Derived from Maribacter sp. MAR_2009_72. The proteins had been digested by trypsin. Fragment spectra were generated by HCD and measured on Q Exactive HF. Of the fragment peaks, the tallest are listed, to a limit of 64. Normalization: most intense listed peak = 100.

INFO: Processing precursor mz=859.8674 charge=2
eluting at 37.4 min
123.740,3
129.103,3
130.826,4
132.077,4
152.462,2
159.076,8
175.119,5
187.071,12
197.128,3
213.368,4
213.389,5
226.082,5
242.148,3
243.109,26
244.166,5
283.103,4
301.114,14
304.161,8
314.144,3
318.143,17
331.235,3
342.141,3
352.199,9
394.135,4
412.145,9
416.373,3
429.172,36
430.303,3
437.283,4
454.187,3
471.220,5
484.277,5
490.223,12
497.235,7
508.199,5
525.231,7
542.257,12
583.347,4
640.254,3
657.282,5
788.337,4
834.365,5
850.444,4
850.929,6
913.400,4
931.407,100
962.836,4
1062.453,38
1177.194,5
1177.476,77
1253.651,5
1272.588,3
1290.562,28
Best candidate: DANQIDMPSQEGEER (very strong, 99%)
Formula: C67H107N21O30S | Theoretical neutral mass: 1717.7213 Da | Precursor error: -0.6 ppm | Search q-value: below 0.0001 | Source protein: Polyribonucleotide nucleotidyltransferase (pnp, A0A223V6Y4) | Residues: 364-378 | Order not fixed by the main ion series: D1-A2, S9-E11, G12-E13
Matched peaks:
  159.076 a2
  175.119 y1
  187.071 b2
  242.148 internal QI
  243.109 internal NQ
  283.103 b3-H2O
  301.114 b3
  304.161 y2
  314.144 internal ANQ
  412.145 b4-NH3
  429.172 b4
  471.220 internal NQID
  490.223 y4
  525.231 b5-NH3
  542.257 b5
  640.254 b6-NH3
  657.282 b6
  834.365 y7
  913.400 y8-H2O
  931.407 y8
  1062.453 y9
  1177.476 y10
  1290.562 y11